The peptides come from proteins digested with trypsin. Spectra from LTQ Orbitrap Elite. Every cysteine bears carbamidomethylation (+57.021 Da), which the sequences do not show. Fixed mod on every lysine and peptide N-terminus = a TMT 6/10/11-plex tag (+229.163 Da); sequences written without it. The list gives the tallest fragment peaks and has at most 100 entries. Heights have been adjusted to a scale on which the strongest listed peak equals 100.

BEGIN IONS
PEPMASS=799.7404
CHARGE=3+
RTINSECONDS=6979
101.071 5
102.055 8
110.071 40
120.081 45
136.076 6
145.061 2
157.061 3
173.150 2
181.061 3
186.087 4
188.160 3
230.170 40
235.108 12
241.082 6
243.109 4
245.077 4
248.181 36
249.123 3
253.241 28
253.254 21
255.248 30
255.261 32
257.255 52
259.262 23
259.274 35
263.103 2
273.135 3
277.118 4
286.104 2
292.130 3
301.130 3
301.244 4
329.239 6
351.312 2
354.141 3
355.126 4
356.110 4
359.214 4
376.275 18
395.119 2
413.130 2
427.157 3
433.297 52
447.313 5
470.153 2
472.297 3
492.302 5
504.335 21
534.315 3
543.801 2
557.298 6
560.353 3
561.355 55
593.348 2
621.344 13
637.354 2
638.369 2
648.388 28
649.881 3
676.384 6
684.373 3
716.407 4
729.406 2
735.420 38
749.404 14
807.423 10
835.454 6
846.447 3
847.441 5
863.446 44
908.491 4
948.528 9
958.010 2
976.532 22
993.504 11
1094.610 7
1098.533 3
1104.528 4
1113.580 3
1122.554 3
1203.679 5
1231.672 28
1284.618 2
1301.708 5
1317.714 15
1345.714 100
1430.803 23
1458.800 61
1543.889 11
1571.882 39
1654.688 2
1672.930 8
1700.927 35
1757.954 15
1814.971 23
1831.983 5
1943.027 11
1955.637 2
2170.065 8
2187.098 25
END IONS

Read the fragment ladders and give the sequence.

Neutral precursor mass: 2396.199 Da, from m/z 799.7404 at charge 3+.

From a start of water plus a proton (19.018), the y ions read from the C-terminal end:
y1 376.275: +357.257 = K(+229.16)
y2 447.313: +71.038 = A
y3 561.355: +114.042 = N
y4 676.384: +115.029 = D
y5 807.423: +131.039 = M
y6 993.504: +186.081 = W
y8 1284.618: +291.114 = a gap (could be Q + Y, in either order)
End of the y ladder to MH+: 1112.59 = an unresolved gap

Series: b; read from: N-terminus; start: a proton (1.007):
b1 329.239: +328.232 = V with the terminal +229.16
b2 492.302: +163.063 = Y
b3 621.344: +129.042 = E
b4 749.404: +128.060 = Q
b5 863.446: +114.042 = N
b6 976.532: +113.086 = L/I
b7 1113.580: +137.048 = H

The steps fix VYEQNLH(291.114 Da)WMDNAK, where a mass stands for residues that they leave open. I and L are not distinguished.

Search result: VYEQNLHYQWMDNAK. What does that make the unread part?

291.114 Da is YQ, whose residues add up to 291.122.
Calculated mass 2396.199 Da; observed 2396.199 Da.

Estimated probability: 0.99
Assignments:
101.07: immonium Q
102.06: immonium E
110.07: immonium H
136.08: immonium Y
230.17: intact tag
301.24: a1
329.24: b1
376.28: y1
447.31: y2
492.30: b2
557.30: b7²⁺
561.36: y3
593.35: a3
621.34: b3
676.38: y4
749.40: b4
807.42: y5
835.45: a5
863.45: b5
976.53: b6
993.50: y6
1104.53: y7-NH3
1113.58: b7
1284.62: y8